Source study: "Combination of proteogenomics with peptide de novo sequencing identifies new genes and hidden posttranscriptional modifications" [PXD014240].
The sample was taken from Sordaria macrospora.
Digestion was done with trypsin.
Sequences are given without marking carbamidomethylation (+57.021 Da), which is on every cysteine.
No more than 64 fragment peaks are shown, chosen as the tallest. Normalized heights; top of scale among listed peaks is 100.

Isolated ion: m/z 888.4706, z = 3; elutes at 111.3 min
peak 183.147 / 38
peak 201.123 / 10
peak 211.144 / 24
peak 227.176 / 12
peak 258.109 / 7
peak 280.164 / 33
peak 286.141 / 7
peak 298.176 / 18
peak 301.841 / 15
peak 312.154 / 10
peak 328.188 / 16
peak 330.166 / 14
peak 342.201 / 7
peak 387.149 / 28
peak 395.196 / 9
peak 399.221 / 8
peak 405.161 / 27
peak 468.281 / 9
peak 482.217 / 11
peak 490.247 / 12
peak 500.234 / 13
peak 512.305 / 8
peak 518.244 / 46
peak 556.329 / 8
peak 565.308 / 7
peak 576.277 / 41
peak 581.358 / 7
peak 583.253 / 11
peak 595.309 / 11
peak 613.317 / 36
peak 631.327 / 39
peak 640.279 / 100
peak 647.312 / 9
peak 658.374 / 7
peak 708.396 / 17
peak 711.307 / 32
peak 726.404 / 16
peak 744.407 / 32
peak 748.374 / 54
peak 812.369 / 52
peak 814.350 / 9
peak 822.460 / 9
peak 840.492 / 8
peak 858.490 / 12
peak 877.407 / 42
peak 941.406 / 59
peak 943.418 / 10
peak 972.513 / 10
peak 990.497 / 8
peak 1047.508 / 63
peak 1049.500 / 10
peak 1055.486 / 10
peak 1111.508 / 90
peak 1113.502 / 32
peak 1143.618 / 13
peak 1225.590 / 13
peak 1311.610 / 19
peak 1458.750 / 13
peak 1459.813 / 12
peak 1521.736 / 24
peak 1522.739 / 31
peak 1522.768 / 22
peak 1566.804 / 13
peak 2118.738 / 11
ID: STSEILLLDVAPLSLGIETAGGMM(ox)TK
Posterior probability: 0.90
Other possibilities: STSEILLLDVAPLSLGIETAGGM(ox)MTK (prob. 0.05)
The peaks do not settle the modification site.
PTMs: oxidation on M24
Monoisotopic mass: 2662.3809 Da
Mass error: +3.4 ppm
Bonds covered: 14 of 25
Protein's organism: Sordaria macrospora
What each peak is (best match): PL-CO internal = 183.147; LS internal = 201.123; PL internal = 211.144; IL internal = 227.176; b3-H2O = 258.109; PLS-H2O internal = 280.164; DVA internal = 286.141; PLS internal = 298.176; SEI-H2O internal = 312.154; LDV internal = 328.188; SEI internal = 330.166; LLD internal = 342.201; b4-H2O = 387.149; y3 = 395.196; LDVA internal = 399.221; b4 = 405.161; PLSLG internal = 468.281; a5 = 490.247; b5-H2O = 500.234; b5 = 518.244; y6-CH4SO = 576.277; y5 = 583.253; b6-H2O = 613.317; b6 = 631.327; y6 = 640.279; y13-H2O++ = 647.312; y7 = 711.307; b7-H2O = 726.404; b7 = 744.407; y8 = 812.369; y9-CH4SO = 877.407; y9 = 941.406; b9 = 972.513; y11-CH4SO = 1047.508; y11 = 1111.508; y13 = 1311.610; y15 = 1521.736; y15 M+1 = 1522.739